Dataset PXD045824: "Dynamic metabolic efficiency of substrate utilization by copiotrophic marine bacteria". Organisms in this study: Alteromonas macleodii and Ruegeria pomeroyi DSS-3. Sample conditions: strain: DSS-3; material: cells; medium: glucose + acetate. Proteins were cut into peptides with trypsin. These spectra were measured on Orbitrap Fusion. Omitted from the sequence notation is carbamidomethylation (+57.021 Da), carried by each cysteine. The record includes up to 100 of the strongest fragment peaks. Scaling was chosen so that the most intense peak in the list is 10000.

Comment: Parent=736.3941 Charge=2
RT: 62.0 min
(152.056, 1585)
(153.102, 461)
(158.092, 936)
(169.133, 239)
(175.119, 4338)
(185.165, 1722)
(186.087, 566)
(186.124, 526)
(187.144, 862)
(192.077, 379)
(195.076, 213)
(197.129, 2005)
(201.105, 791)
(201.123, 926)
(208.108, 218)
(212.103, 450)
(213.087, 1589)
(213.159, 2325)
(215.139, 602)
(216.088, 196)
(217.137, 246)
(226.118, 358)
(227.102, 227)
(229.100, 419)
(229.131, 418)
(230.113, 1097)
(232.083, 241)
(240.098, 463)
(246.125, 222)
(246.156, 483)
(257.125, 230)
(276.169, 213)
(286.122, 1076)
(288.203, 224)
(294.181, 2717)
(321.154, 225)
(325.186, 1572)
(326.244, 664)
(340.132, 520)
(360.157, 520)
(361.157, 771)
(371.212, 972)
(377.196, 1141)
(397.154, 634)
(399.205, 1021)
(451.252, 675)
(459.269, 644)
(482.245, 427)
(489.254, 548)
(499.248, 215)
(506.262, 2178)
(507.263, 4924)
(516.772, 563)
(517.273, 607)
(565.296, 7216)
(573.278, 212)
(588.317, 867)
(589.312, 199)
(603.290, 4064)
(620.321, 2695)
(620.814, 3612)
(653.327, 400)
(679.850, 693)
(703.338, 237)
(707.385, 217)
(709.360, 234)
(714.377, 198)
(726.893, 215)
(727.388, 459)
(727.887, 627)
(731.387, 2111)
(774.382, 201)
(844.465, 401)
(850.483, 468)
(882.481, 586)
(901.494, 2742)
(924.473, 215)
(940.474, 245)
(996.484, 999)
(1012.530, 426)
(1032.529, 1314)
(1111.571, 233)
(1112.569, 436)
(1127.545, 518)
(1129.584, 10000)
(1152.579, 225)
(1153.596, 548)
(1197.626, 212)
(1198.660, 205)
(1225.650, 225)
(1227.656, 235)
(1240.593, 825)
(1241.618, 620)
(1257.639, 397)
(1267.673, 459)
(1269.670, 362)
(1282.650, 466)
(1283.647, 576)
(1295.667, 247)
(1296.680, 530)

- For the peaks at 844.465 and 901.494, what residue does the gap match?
  Observed difference: 57.029. Matching residue: glycine (G). Residue mass: 57.021.

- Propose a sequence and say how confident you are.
  ITQPMGIKPEAMR
ID confidence: 98%
Alternatives: none

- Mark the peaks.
  1129.58 y10, 565.30 y10²⁺, 175.12 y1, 603.29 y5, 620.81 y11-NH3²⁺, 901.49 y8, 620.32 y11-H2O²⁺, 731.39 y6, 197.13 b2-H2O, 325.19 b3-H2O, 1032.53 y9, 377.20 y3, 230.11 int(TQ), 286.12 int(PMG), 399.21 int(PMGI), 158.09 y1-NH3, 187.14 a2, 201.11 int(PM-CO), 679.85 y12²⁺, 451.25 y8²⁺, 727.89 parent-NH3²⁺, 517.27 y9²⁺ iso1, 215.14 b2, 516.77 y9²⁺, 727.39 parent-H2O²⁺, 212.10 int(TQ-H2O), 1112.57 y10-NH3, 229.10 int(PM), 844.47 y7, 1257.64 y11, 226.12 int(QP), 1111.57 y10-H2O, 227.10 int(PE)